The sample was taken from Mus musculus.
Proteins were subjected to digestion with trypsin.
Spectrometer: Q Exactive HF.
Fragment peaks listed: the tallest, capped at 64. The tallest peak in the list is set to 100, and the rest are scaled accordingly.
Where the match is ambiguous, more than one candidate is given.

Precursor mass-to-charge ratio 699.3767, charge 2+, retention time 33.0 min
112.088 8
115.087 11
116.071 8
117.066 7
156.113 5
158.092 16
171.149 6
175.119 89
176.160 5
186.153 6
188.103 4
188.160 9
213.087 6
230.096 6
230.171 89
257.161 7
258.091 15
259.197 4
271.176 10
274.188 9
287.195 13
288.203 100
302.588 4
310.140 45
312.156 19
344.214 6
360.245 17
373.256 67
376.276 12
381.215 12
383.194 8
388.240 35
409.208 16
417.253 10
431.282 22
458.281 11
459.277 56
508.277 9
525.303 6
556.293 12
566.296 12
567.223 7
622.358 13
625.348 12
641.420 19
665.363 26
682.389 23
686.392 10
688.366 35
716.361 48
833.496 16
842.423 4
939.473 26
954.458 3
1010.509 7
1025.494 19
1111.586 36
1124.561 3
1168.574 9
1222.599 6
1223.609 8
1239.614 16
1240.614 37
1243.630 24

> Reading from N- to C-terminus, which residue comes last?
Arginine, symbol R.

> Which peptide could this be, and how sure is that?
[TMT6plex]-GTAPC[Carbamidomethyl]PPDVVR [99%]

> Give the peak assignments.
112.088,immonium R-NH3
158.092,y1-NH3
175.119,y1
213.087,internal PD
230.096,internal PC[Carbamidomethyl]-CO
230.171,whole tag
257.161,y2-NH3
258.091,internal PC[Carbamidomethyl]
259.197,a1
274.188,y2
287.195,b1
310.140,internal PPD
312.156,internal PDV
360.245,a2
373.256,y3
388.240,b2
409.208,internal PPDV
431.282,a3
459.277,b3
508.277,internal PPDVV
567.223,internal PC[Carbamidomethyl]PPD
665.363,y6-NH3
682.389,y6
688.366,a5
716.361,b5
842.423,y7
939.473,y8
1010.509,y9
1025.494,b8
1124.561,b9

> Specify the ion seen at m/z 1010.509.
Assignment for m/z 1010.509: y9, i.e. the last 9 residues (APCPPDVVR), charge 1+.

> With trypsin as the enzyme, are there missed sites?
Zero.

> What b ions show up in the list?
b1, b2, b3, b5, b8 and b9.

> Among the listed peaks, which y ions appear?
y1, y2, y3, y6, y7, y8 and y9.